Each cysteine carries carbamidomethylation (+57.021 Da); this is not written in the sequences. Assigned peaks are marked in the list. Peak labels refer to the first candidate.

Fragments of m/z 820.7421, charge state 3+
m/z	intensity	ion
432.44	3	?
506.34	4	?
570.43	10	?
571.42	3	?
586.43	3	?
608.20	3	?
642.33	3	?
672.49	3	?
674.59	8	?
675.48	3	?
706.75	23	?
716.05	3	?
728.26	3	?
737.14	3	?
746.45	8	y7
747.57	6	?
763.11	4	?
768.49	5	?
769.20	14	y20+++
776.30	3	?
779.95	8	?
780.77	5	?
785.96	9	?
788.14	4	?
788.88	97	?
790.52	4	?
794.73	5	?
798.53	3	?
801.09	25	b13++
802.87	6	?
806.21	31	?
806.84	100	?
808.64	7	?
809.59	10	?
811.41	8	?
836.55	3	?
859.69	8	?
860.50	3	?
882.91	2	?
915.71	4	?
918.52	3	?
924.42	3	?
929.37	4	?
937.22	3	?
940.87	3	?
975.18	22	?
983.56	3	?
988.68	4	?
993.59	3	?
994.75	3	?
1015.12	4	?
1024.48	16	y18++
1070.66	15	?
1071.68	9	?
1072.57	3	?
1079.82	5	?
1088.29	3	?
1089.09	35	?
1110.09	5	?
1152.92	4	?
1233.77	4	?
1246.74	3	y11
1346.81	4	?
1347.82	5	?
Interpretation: (carb)-IKEVTERAEDEEEINAELTAK
Est. probability: 0.25

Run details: Origin (species): Mus musculus. Proteins were digested with trypsin. Instrument used: LTQ Orbitrap Elite. Fragment tolerance: 0.5 m/z.